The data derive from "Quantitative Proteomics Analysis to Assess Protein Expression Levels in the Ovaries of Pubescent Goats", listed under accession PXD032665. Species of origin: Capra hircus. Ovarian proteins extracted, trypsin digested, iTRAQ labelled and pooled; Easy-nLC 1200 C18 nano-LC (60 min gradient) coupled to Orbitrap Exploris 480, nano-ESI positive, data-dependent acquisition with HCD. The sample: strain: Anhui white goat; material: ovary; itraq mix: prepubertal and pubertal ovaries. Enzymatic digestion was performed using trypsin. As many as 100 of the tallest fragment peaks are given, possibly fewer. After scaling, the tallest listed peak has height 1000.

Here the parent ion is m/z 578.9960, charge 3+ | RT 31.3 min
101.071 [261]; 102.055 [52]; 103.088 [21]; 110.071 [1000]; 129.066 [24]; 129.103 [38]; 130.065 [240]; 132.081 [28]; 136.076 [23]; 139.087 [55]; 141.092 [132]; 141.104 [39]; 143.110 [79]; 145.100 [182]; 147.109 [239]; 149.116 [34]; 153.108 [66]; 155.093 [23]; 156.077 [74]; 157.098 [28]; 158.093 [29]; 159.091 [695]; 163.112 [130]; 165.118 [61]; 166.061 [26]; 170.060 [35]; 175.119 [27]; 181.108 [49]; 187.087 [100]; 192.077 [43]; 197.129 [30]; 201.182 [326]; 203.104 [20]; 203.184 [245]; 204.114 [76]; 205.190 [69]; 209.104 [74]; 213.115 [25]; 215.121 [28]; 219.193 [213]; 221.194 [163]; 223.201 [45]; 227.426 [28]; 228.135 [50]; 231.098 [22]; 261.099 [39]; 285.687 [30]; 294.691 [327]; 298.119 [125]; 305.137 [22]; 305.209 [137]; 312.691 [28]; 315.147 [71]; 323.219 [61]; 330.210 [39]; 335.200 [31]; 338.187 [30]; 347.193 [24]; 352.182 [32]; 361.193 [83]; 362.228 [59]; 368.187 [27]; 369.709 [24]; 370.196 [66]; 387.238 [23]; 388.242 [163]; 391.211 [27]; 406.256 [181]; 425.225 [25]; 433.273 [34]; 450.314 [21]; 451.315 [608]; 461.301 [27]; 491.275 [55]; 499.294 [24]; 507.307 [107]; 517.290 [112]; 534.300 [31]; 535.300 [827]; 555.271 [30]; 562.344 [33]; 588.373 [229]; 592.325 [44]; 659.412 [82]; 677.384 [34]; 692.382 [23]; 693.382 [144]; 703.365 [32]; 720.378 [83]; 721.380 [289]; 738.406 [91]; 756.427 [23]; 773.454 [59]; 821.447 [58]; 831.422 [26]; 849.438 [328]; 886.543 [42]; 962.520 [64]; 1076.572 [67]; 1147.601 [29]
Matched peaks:
  451.315 y1
  588.373 y2
  294.691 y2++
  659.412 y3
  330.210 y3++
  773.454 y4
  886.543 y5
  406.256 b1
  535.300 b2
  721.380 b3
  849.438 b4
  962.520 b5
  1076.572 b6
  1147.601 b7
  756.427 y4-NH3
  499.294 y6-NH3++
  592.325 y7-NH3++
  517.290 b2-H2O
  703.365 b3-H2O
  831.422 b4-H2O
  507.307 a2
  693.382 a3
  821.447 a4
  181.108 int AH-CO
  209.104 int AH
  228.135 int LN
  315.147 int WQ
  101.071 imm Q
  102.055 imm E
  110.071 imm H
  159.091 imm W
  305.209 cleaved tag
Suggested sequence: (+304.21)-TEWQLNAHK(+304.21)
P(correct): 99%
Mods: an iTRAQ 8-plex tag on the N-terminus and an iTRAQ 8-plex tag on K9
Precursor error: -0.7 ppm
Matched intensity: 58%
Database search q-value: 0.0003
Observed mass: 1733.966 Da